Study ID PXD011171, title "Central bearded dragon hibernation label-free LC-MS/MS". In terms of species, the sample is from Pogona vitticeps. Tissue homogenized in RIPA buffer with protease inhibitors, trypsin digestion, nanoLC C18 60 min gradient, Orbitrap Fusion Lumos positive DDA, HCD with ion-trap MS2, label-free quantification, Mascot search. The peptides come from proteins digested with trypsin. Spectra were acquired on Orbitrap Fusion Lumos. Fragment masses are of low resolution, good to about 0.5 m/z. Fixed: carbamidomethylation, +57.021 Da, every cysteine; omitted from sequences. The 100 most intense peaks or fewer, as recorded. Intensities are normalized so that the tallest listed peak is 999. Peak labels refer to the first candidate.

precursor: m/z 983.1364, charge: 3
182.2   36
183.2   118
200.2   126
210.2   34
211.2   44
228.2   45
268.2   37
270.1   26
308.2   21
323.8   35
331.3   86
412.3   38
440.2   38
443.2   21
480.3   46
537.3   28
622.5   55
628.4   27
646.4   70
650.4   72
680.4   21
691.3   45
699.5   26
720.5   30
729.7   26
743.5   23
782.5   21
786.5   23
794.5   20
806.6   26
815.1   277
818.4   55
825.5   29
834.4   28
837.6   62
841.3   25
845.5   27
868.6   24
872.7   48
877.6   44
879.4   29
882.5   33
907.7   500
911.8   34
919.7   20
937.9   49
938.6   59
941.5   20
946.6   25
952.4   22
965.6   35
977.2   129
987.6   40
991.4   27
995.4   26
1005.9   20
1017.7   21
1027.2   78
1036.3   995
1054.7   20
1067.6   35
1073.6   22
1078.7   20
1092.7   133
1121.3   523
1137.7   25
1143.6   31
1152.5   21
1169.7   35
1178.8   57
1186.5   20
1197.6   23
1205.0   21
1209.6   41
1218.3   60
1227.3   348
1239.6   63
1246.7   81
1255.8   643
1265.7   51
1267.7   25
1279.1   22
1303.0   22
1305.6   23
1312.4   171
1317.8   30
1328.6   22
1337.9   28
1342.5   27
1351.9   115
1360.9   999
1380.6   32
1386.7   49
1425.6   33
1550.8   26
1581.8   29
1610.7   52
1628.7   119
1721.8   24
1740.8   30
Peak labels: y_2 = 331.3, y_5 = 646.4, y_10 = 1169.7, y_15 = 1628.7, y_15^2+ = 815.1, y_16^2+ = 872.7, y_18^2+ = 987.6, y_19^2+ = 1036.3, y_20^2+ = 1092.7, y_21^2+ = 1121.3, y_22^2+ = 1178.8, y_23^2+ = 1227.3, y_24^2+ = 1255.8, y_25^2+ = 1312.4, y_26^2+ = 1360.9, y_26^3+ = 907.7, b_2 = 228.2, b_9 = 877.6, b_11 = 1073.6, b_16 = 1550.8, y_5-H2O = 628.4, y_7-NH3 = 845.5, y_12-NH3 = 1380.6, y_24-H2O^2+ = 1246.7, y_26-H2O^2+ = 1351.9, b_2-H2O = 210.2, b_2-NH3 = 211.2, b_3-NH3 = 308.2, a_2 = 200.2, precursor-H2O^3+ = 977.2
Possible identities:
* QVPLGPDGLPVMDGSSPMGSYTDSIDRR (98%)
Molecular formula: C124H199N35O44S2 | Intensity explained: 71% | Backbone bonds with an ion: 16 of 27 | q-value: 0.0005 | Precursor neutral mass: 2946.387 Da | Stretches of unproven order: Q1-V2, G14-S16, P17-M18, G19-D23, S24-D26